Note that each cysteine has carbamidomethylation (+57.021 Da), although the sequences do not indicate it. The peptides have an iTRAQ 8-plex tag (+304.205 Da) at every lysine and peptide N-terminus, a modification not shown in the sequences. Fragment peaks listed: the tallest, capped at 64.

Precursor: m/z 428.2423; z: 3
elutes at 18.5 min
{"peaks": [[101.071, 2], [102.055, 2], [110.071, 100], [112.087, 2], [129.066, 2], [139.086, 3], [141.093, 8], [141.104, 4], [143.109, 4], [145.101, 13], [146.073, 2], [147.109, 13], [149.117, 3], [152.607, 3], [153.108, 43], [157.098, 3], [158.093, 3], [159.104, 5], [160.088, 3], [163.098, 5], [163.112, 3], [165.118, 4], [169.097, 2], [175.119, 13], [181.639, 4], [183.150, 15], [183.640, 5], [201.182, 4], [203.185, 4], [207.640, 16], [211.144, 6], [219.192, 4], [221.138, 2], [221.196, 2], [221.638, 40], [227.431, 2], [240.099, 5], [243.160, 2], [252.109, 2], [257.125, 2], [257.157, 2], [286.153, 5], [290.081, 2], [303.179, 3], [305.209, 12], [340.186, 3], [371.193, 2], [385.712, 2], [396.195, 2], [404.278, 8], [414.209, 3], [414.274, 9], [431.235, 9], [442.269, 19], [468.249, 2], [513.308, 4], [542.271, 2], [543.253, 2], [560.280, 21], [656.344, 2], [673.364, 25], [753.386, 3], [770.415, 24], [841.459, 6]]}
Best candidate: HAPLEQQR (very strong, 99%)
Modified residues: only the fixed ones
Chemical formula: C48[13C]7H91N18[15N]O16
Calculated mass: 1281.7096 Da
Mass error: -3.6 ppm
Share of listed intensity explained: 63%
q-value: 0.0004
Measured neutral mass: 1281.705 Da
Order taken from the database: none
Ion assignments:
imm H: 110.071
b1++: 221.638
y5: 673.364
y6: 770.415
y4: 560.280
b1: 442.269
internal PL-CO: 183.150
y1: 175.119
a1: 414.274
y3: 431.235
y7: 841.459
internal PL: 211.144
y2-NH3: 286.153
internal AP-CO: 141.104
b2: 513.308
y6-NH3: 753.386
internal PLE: 340.186
y1-NH3: 158.093
y2: 303.179
y3-NH3: 414.209
imm Q: 101.071
y5-NH3: 656.344
b2++: 257.157
y6++: 385.712
y4-H2O: 542.271
internal QQ: 257.125
y4-NH3: 543.253
imm E: 102.055
internal LEQ: 371.193
imm R-NH3: 112.087
internal AP: 169.097

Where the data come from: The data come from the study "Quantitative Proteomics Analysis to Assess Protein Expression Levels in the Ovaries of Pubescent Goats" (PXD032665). This one is from Capra hircus. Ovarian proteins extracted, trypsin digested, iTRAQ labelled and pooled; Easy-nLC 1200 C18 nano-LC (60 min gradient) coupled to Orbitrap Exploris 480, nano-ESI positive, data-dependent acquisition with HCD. Recorded for this sample: strain: Anhui white goat; material: ovary; itraq mix: prepubertal and pubertal ovaries. Digested with trypsin.